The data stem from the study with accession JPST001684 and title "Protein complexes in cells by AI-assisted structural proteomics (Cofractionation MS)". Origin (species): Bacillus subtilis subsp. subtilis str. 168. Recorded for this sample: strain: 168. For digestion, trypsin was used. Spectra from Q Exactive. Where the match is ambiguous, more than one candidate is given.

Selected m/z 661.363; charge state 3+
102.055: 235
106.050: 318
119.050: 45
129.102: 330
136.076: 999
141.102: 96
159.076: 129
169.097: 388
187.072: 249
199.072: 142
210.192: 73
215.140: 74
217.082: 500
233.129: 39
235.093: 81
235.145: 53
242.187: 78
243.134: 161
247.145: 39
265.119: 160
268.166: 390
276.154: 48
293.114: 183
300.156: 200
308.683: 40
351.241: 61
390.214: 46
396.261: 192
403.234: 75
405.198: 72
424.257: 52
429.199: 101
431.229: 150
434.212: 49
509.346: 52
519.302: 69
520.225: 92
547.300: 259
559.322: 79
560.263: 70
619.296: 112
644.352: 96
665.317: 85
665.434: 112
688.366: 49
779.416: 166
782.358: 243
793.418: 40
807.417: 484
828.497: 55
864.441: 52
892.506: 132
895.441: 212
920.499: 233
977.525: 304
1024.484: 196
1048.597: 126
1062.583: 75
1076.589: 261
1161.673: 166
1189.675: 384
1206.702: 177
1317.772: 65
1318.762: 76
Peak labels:
102.055: immonium E
106.050: y1
136.076: immonium Y
141.102: internal-PA-28
169.097: internal-PA
217.082: y2-18
235.093: y2
242.187: internal-LK
265.119: internal-YE-28
268.166: internal-PAV
293.114: internal-YE
396.261: internal-KPAV
431.229: internal-PYIG
434.212: b3
519.302: a4
547.300: b4
644.352: b5
665.317: y6
793.418: y7
807.417: b6
892.506: a7
920.499: b7
977.525: b8
1048.597: a9
1062.583: y10
1076.589: b9
1161.673: a10
1189.675: b10
1317.772: b11
Likeliest peptide: YRNLPYIGVLKPAVYES, almost certain
Modified residues: none | Formula: C94H144N22O25 | Calculated mass: 1981.0673 Da | Intensity explained: 64% | Protein's organism: Bacillus subtilis | Neutral mass: 1981.067 Da